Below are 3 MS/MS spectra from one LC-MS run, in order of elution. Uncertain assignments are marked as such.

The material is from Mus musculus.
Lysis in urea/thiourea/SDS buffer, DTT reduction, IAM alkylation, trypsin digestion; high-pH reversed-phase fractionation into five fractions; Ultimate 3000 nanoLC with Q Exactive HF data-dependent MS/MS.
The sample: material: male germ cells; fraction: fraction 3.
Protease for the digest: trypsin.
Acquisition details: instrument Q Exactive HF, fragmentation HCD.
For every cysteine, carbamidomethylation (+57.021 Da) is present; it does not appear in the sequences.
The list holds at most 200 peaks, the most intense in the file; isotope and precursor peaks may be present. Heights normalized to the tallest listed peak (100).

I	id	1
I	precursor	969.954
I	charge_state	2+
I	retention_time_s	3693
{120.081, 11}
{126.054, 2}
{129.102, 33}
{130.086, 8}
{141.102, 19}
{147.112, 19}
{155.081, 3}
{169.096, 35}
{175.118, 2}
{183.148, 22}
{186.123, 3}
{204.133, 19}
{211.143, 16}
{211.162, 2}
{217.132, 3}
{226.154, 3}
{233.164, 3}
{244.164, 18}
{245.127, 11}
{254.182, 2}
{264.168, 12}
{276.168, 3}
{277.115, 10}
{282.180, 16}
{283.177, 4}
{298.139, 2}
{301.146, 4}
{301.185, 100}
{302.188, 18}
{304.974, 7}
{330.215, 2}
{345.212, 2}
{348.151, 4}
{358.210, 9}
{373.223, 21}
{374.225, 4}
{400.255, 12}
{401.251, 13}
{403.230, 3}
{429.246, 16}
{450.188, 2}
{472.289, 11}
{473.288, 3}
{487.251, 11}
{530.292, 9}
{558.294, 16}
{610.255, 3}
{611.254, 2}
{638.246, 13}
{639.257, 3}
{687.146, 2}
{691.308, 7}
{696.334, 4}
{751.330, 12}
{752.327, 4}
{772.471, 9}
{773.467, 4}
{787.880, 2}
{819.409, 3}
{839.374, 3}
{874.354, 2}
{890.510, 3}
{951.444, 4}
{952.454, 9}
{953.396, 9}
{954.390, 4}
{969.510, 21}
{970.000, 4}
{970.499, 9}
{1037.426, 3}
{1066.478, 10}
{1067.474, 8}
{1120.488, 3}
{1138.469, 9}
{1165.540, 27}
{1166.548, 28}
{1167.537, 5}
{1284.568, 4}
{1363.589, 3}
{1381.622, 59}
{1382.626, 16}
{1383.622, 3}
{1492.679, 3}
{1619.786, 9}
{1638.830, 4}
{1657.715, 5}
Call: APIFEPGGSMQQGMYTPK
Probability correct: 0.99
Source protein: E3 ubiquitin-protein ligase UBR3 (Ubr3, Q5U430); Measured neutral mass: 1937.893 Da
Peak annotations:
1381.622  y13
169.096  b2
129.102  y1-H2O
147.112  y1
141.102  a2
244.164  y2
282.180  b3
1382.626  y13 isotope
558.294  b5
429.246  b4
401.251  a4
264.168  b3-H2O
487.251  internal PIFE
120.081  immonium F
1066.478  y9-NH3
530.292  a5
952.454  y8
358.210  internal PIF
1067.474  y9-NH3 isotope
130.086  y1-NH3
691.308  y13++
1657.715  y15
1284.568  y12
696.334  y6
1363.589  y13-H2O
226.154  y2-H2O
1383.622  y13 2nd isotope
254.182  a3
345.212  y3
Likely interfering peptide: AQDEGHLSDIVPFKVPGK/2 at m/z 969.00, with y2 204.133, y3 301.185, y4 400.255, b6 638.246, b7 751.330, y7 772.471, b9 953.396, b11 1165.540

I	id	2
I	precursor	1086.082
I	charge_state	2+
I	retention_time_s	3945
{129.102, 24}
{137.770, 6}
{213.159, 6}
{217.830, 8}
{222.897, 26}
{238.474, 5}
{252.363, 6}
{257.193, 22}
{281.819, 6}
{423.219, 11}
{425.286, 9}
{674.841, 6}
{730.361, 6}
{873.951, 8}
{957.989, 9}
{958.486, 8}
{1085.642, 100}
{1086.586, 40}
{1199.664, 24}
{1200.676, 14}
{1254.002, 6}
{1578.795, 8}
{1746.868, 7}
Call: KKPAPATEAESALNLNLFEK
Probability correct: 0.60
Measured neutral mass: 2170.149 Da
Peak annotations:
129.102  y1-H2O
257.193  b2
423.219  y3
425.286  b4
957.989  y18++
1578.795  y14
958.486  y18++ isotope
873.951  y16++
1746.868  y16
730.361  y13-H2O++

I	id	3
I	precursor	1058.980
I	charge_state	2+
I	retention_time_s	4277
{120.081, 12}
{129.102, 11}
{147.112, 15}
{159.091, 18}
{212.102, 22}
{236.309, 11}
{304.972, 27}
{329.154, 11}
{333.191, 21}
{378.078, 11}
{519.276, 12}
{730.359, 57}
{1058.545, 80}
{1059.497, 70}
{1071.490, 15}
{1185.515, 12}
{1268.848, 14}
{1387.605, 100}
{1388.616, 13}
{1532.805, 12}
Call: RGDFIHVMDNSDPNWWK
Probability correct: 0.90
Source protein: Growth factor receptor-bound protein 2 (Grb2, Q60631); Measured neutral mass: 2115.945 Da
Peak annotations:
1387.605  b12
730.359  y5
212.102  internal PN
333.191  y2
159.091  immonium W
147.112  y1
1071.490  b9
1388.616  b12 isotope
519.276  y3
120.081  immonium F
329.154  b3
129.102  y1-H2O